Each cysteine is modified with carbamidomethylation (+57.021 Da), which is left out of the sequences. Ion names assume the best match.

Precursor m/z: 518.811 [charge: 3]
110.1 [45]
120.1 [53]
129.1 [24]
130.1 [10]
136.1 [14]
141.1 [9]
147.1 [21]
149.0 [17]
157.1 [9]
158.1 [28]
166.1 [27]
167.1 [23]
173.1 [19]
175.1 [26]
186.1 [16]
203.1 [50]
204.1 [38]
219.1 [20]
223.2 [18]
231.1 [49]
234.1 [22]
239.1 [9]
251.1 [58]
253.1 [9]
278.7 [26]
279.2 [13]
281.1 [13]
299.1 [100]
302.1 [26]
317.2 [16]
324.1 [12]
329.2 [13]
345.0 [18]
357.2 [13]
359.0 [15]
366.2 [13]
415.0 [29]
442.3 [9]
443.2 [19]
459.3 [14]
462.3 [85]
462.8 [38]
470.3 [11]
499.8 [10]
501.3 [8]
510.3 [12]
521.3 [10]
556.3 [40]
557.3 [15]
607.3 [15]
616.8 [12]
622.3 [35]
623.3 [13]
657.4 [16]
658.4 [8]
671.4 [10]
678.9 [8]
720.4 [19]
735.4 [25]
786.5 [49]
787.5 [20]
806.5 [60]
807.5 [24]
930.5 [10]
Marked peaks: no assignments
Peptide call: unassigned

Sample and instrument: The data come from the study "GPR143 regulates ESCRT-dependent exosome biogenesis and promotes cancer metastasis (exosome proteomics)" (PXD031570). Taxonomy: Homo sapiens. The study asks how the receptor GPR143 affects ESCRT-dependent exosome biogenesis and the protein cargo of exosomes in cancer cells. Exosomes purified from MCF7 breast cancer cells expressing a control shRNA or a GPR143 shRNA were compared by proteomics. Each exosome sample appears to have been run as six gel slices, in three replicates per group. Conditions of this sample: strain: MCF7; material: exosomes. Tandem mass spectra were obtained on Q Exactive. Fragment masses are of low resolution, good to about 0.5 m/z.